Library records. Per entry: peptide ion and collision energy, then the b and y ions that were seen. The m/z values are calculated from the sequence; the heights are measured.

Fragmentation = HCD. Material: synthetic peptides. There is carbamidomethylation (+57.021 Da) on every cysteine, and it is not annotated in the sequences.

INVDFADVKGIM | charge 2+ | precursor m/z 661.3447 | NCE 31
> Ion at 150.06, int. 13 (y1)
> Ion at 228.13, int. 100 (b2)
> Ion at 327.20, int. 14 (b3)
> Ion at 442.23, int. 11 (b4)
> Ion at 448.26, int. 30 (y4)
> Ion at 547.33, int. 12 (y5)
> Ion at 589.30, int. 3 (b5)
> Ion at 660.34, int. 2 (b6)
> Ion at 662.35, int. 12 (y6)
> Ion at 733.39, int. 22 (y7)
> Ion at 874.43, int. 2 (b8)
> Ion at 880.46, int. 17 (y8)
> Ion at 995.49, int. 29 (y9)
> Ion at 1059.55, int. 10 (b10)
> Ion at 1094.56, int. 21 (y10)
> Ion at 1172.63, int. 3 (b11)
> Ion at 1208.60, int. 9 (y11)

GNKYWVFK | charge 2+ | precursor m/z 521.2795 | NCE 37
> Ion at 147.11, int. 71 (y1)
> Ion at 172.07, int. 12 (b2)
> Ion at 294.18, int. 100 (y2)
> Ion at 300.17, int. 9 (b3)
> Ion at 393.25, int. 32 (y3)
> Ion at 435.75, int. 4 (y6++)
> Ion at 463.23, int. 18 (b4)
> Ion at 579.33, int. 29 (y4)
> Ion at 649.31, int. 9 (b5)
> Ion at 742.39, int. 32 (y5)
> Ion at 748.38, int. 8 (b6)
> Ion at 870.49, int. 8 (y6)

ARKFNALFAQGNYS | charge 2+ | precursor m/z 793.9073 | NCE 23
> Ion at 228.15, int. 3 (b2)
> Ion at 269.11, int. 13 (y2)
> Ion at 356.24, int. 3 (b3)
> Ion at 383.16, int. 2 (y3)
> Ion at 440.18, int. 6 (y4)
> Ion at 503.31, int. 4 (b4)
> Ion at 568.24, int. 13 (y5)
> Ion at 574.32, int. 13 (b10++)
> Ion at 602.83, int. 4 (b11++)
> Ion at 617.35, int. 4 (b5)
> Ion at 639.27, int. 17 (y6)
> Ion at 659.85, int. 54 (b12++)
> Ion at 688.39, int. 11 (b6)
> Ion at 741.39, int. 100 (b13++)
> Ion at 786.34, int. 13 (y7)
> Ion at 801.47, int. 27 (b7)
> Ion at 899.43, int. 2 (y8)
> Ion at 948.54, int. 25 (b8)
> Ion at 1019.58, int. 20 (b9)
> Ion at 1147.64, int. 17 (b10)
> Ion at 1204.66, int. 5 (b11)
> Ion at 1318.70, int. 5 (b12)

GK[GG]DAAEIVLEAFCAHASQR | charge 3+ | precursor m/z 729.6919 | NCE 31
> Ion at 175.12, int. 10 (y1)
> Ion at 299.66, int. 6 (y5++)
> Ion at 300.17, int. 41 (b2)
> Ion at 303.18, int. 5 (y2)
> Ion at 335.17, int. 4 (y6++)
> Ion at 390.21, int. 25 (y3)
> Ion at 400.20, int. 3 (b7++)
> Ion at 415.19, int. 43 (b3)
> Ion at 449.74, int. 5 (b8++)
> Ion at 461.25, int. 31 (y4)
> Ion at 486.23, int. 17 (b4)
> Ion at 488.72, int. 13 (y8++)
> Ion at 506.28, int. 4 (b9++)
> Ion at 524.24, int. 20 (y9++)
> Ion at 557.27, int. 15 (b5)
> Ion at 570.80, int. 5 (b10++)
> Ion at 588.76, int. 27 (y10++)
> Ion at 598.31, int. 39 (y5)
> Ion at 645.31, int. 42 (y11++)
> Ion at 669.34, int. 32 (y6)
> Ion at 686.31, int. 20 (b6)
> Ion at 694.84, int. 54 (y12++)
> Ion at 751.38, int. 39 (y13++)
> Ion at 799.39, int. 29 (b7)
> Ion at 815.90, int. 45 (y14++)
> Ion at 829.37, int. 49 (y7)
> Ion at 851.42, int. 52 (y15++)
> Ion at 886.94, int. 33 (y16++)
> Ion at 898.46, int. 21 (b8)
> Ion at 944.45, int. 100 (y17++)
> Ion at 976.44, int. 54 (y8)
> Ion at 1011.55, int. 5 (b9)
> Ion at 1047.48, int. 49 (y9)
> Ion at 1140.59, int. 5 (b10)
> Ion at 1176.52, int. 46 (y10)
> Ion at 1211.63, int. 4 (b11)
> Ion at 1289.61, int. 33 (y11)
> Ion at 1388.67, int. 15 (y12)

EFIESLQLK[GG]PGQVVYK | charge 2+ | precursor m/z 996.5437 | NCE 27
> Ion at 147.11, int. 3 (y1)
> Ion at 277.12, int. 13 (b2)
> Ion at 310.18, int. 11 (y2)
> Ion at 390.20, int. 8 (b3)
> Ion at 409.24, int. 8 (y3)
> Ion at 508.31, int. 5 (y4)
> Ion at 519.24, int. 5 (b4)
> Ion at 606.28, int. 8 (b5)
> Ion at 636.37, int. 1 (y5)
> Ion at 637.37, int. 2 (y10++)
> Ion at 693.39, int. 3 (y6)
> Ion at 693.91, int. 1 (y11++)
> Ion at 719.36, int. 7 (b6)
> Ion at 737.42, int. 6 (y12++)
> Ion at 790.45, int. 100 (y7)
> Ion at 801.95, int. 5 (y13++)
> Ion at 847.42, int. 12 (b7)
> Ion at 858.49, int. 6 (y14++)
> Ion at 960.50, int. 12 (b8)
> Ion at 1032.58, int. 39 (y8)
> Ion at 1145.67, int. 24 (y9)
> Ion at 1202.64, int. 17 (b9)
> Ion at 1273.73, int. 21 (y10)
> Ion at 1386.81, int. 9 (y11)
> Ion at 1473.84, int. 11 (y12)
> Ion at 1602.89, int. 6 (y13)
> Ion at 1682.91, int. 3 (b14)